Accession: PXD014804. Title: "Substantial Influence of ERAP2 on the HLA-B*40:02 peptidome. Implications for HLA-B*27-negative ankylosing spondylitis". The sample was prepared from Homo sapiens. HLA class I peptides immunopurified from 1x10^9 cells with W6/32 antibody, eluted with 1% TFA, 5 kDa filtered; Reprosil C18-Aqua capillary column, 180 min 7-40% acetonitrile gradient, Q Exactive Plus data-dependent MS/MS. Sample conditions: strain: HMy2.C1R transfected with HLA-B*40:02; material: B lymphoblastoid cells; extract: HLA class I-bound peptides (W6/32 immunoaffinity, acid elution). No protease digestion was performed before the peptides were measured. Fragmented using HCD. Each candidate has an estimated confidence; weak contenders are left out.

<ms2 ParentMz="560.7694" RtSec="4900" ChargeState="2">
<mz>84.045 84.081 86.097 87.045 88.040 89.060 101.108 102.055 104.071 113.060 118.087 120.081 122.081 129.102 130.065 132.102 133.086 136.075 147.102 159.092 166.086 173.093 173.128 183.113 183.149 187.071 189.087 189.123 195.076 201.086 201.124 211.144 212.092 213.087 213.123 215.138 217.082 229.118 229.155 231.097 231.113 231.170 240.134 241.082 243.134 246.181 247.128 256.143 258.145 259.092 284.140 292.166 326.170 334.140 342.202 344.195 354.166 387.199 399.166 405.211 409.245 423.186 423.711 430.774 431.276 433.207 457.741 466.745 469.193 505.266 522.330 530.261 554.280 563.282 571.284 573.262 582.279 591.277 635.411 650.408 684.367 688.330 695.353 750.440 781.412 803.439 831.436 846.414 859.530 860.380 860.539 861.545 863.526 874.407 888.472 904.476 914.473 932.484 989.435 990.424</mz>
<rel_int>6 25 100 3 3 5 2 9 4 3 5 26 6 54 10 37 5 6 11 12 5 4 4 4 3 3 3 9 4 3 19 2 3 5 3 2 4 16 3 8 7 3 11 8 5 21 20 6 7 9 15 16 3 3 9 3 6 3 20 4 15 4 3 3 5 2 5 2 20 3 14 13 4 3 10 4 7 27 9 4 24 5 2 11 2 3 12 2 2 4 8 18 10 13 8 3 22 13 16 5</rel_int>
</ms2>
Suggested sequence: KEFGEPWDL (firm)
Chemical formula: C53H73N11O16 | Precursor mass error: +0.5 ppm | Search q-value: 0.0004 | Order not shown by the fragments: K1-E2, G4-E5
Matched peaks: 84.045 -> immonium E-H2O, 84.081 -> immonium K-NH3, 86.097 -> immonium L/I, 88.040 -> immonium D, 101.108 -> a1, 102.055 -> immonium E, 120.081 -> immonium F, 132.102 -> y1, 159.092 -> immonium W, 229.118 -> y2-H2O, 240.134 -> b2-H2O, 247.128 -> y2, 258.145 -> b2, 334.140 -> internal EFG, 387.199 -> b3-H2O, 399.166 -> internal PWD, 405.211 -> b3, 433.207 -> y3, 530.261 -> y4, 563.282 -> a5, 573.262 -> b5-H2O, 591.277 -> b5, 688.330 -> b6, 846.414 -> a7, 874.407 -> b7, 989.435 -> b8
Likely co-fragmented peptide: EELDIIYKV (2+), giving 118.087 -> y1, 246.181 -> y2, 259.092 -> b2, 409.245 -> y3, 522.330 -> y4, 635.411 -> y5, 750.440 -> y6, 863.526 -> y7